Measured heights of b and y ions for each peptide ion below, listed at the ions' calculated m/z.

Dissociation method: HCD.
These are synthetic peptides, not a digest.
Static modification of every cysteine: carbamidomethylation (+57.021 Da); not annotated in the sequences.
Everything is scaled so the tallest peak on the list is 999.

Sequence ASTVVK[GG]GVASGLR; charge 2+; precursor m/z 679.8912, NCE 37
159.0764 20 b2
175.1190 90 y1
260.1241 50 b3
288.2030 10 y2
345.2245 40 y3
359.1925 100 b4
432.2565 90 y4
451.2643 60 y8²⁺
458.2609 20 b5
500.7986 40 y9²⁺
503.2936 190 y5
602.3621 100 y6
659.3835 999 y7
700.3988 10 b6
901.5214 679 y8
1000.5898 559 y9
1099.6582 120 y10
1200.7059 30 y11

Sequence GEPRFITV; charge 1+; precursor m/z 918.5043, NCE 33
219.1339 30 y2
440.2252 100 b4
587.2936 30 b5
700.3777 30 b6
732.4403 999 y6
801.4254 30 b7

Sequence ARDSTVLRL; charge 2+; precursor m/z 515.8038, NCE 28
132.1019 363 y1
228.1455 272 b2
288.2030 91 y2
343.1725 545 b3
401.2871 91 y3
450.2565 999 b8²⁺
500.3555 182 y4
601.4032 91 y5
630.3206 636 b6
688.4352 726 y6
743.4046 454 b7
803.4622 999 y7

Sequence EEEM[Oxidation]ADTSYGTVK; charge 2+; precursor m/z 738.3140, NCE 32
147.1128 320 y1
246.1812 170 y2
259.0925 110 b2
347.2289 100 y3
388.1351 150 b3
404.2504 310 y4
567.3137 190 y5
654.3457 440 y6
755.3934 579 y7
870.4203 819 y8
941.4575 999 y9
1088.4928 230 y10
1217.5354 110 y11

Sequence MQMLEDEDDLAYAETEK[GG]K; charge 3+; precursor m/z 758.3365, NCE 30
147.1128 70 y1
260.1064 799 b2
389.2507 420 y2
391.1468 310 b3
410.2140 30 y6²⁺
491.7456 110 y7²⁺
504.2309 140 b4
518.2933 160 y3
527.2642 20 y8²⁺
619.3409 490 y4
633.2735 180 b5
748.3835 569 y5
819.4207 999 y6
820.8679 30 y13²⁺
877.3430 60 b7
885.3892 50 y14²⁺
941.9313 30 y15²⁺
982.4840 889 y7
992.3699 40 b8
1007.4515 70 y16²⁺
1053.5211 509 y8
1107.3969 500 b9
1166.6052 70 y9
1220.4810 50 b10
1281.6321 50 y10
1291.5181 70 b11
1396.6591 40 y11
1525.7017 20 y12
1640.7286 20 y13
1769.7712 20 y14

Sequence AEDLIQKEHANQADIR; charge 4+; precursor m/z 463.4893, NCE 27
175.1190 60 y1
201.0870 240 b2
237.6372 10 y4²⁺
288.2030 999 y2
316.1139 80 b3
358.6879 20 y6²⁺
403.2299 200 y3
417.2106 20 b11³⁺
429.1980 50 b4
437.2251 10 y11³⁺
459.8968 20 b12³⁺
462.7359 40 y8²⁺
474.2671 120 y4
474.9198 110 y12³⁺
512.6145 130 y13³⁺
527.2573 30 y9²⁺
532.7722 30 b9²⁺
542.2820 20 b5
550.9568 739 y14³⁺
591.3047 130 y10²⁺
593.9710 460 y15³⁺
602.3256 90 y5
625.3122 120 b11²⁺
655.3340 230 y11²⁺
689.3415 90 b12²⁺
711.8760 240 y12²⁺
716.3686 80 y6
768.4181 30 y13²⁺
787.4057 60 y7
825.9315 10 y14²⁺
924.4646 20 y8
1053.5072 10 y9

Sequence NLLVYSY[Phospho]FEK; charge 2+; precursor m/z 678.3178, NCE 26
147.1128 50 y1
228.1343 490 b2
341.2183 659 b3
423.2238 20 y3
440.2867 140 b4
458.6780 20 y6²⁺
508.2122 20 y7²⁺
564.7543 30 y8²⁺
666.2535 60 y4
753.2855 200 y5
916.3488 999 y6
1015.4172 899 y7
1128.5013 669 y8

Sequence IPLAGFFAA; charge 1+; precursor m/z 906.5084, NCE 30
211.1441 999 b2
324.2282 333 b3
395.2653 433 b4
452.2867 444 b5
599.3552 544 b6
746.4236 400 b7
793.4243 511 y8

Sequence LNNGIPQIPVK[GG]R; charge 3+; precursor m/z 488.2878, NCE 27
175.1190 20 y1
228.1343 40 b2
307.1927 350 y4²⁺
363.7347 10 y5²⁺
399.1987 60 b4
417.2568 30 y2
476.2903 130 y7²⁺
512.2827 180 b5
516.3253 40 y3
609.3355 30 b6
613.3780 999 y4
726.4621 70 y5
737.3940 190 b7
850.4781 20 b8
951.5734 90 y7

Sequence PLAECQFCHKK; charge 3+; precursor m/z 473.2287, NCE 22
147.1128 40 y1
211.1441 140 b2
275.2078 20 y2
282.1812 20 b3
360.1865 10 y5²⁺
411.2238 30 b4
412.2667 10 y3
504.2311 70 y7²⁺
568.7524 70 y8²⁺
572.2973 40 y4
604.2710 999 y9²⁺
636.2866 90 b10²⁺
660.8130 500 y10²⁺
699.3130 40 b6
719.3657 40 y5

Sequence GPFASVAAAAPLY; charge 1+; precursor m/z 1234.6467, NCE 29
155.0815 62 b2
295.1652 62 y2
302.1499 323 b3
373.1870 801 b4
392.2180 999 y3
460.2191 239 b5
463.2551 270 y4
559.2875 520 b6
630.3246 489 b7
701.3617 728 b8
772.3988 937 b9
843.4359 520 b10